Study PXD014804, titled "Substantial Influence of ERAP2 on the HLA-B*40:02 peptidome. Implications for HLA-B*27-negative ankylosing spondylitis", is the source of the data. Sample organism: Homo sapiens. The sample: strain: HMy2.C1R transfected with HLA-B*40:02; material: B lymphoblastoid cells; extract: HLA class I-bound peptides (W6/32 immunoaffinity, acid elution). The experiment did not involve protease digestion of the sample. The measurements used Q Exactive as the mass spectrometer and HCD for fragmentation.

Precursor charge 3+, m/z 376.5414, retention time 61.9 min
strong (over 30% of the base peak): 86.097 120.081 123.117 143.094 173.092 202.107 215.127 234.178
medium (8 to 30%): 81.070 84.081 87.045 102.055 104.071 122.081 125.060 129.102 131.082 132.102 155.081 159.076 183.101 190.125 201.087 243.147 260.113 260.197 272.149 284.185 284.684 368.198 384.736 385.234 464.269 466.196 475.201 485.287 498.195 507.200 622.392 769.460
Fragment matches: 132.102 [y1 +L] | 260.197 [y2 +K] | 622.392 [y5 +SFK] | 769.460 [y6 +F] | 385.234 [y6(2+)] | 464.269 [y8(2+) +SA] | 201.087 [b2 +AE] | 173.092 [a2] | 84.081 [imm K-17] | 86.097 [imm L/I] | 102.055 [imm E] | 120.081 [imm F]
Assignment: AESAFSFKKL, confident
Modified residues: none | Molecular formula: C53H82N12O15 | Monoisotopic mass: 1126.6023 Da | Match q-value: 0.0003 | Source protein: COP9 signalosome complex subunit 8 (COPS8, Q99627) | Protein's organism: Homo sapiens | Observed mass: 1126.602 Da